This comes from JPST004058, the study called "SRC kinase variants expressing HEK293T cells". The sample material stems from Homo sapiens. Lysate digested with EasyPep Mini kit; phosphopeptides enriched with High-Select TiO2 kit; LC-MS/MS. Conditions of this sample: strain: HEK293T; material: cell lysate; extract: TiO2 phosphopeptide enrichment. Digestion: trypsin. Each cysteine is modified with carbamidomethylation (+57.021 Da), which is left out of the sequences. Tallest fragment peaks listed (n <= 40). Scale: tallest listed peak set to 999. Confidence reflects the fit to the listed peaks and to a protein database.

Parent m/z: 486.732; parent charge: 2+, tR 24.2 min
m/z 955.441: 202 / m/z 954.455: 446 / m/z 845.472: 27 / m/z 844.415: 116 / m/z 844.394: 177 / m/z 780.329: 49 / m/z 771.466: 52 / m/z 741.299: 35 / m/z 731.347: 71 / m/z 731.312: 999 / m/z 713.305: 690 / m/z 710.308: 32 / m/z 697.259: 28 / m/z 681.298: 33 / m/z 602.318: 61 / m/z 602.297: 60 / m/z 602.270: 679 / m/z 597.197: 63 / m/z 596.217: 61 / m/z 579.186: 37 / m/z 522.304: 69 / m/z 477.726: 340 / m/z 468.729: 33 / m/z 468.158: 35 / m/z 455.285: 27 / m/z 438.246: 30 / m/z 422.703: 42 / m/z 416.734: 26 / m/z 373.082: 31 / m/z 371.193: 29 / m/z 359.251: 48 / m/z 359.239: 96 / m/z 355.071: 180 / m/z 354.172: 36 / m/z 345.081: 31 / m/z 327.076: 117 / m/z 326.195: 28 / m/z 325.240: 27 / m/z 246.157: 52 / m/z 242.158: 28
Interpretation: QLEY(ph)LAR (secure)
Molecular formula: C40H66N11O15P
Calculated monoisotopic mass: 971.4477 Da
Order not fixed by the main ion series: A6-R7
Fragment assignments: y2 = 246.157, y3 = 359.239, y4 = 602.270, y5 = 731.312, y6 = 844.394, y6 2+ = 422.703, b3 = 371.193, y5-H2O = 713.305, b4-H2O = 596.217, b4-NH3 = 597.197, b6-H2O = 780.329, precursor-H2O 2+ = 477.726, int(EY(ph)-H2O) = 355.071, int(EY(ph)) = 373.082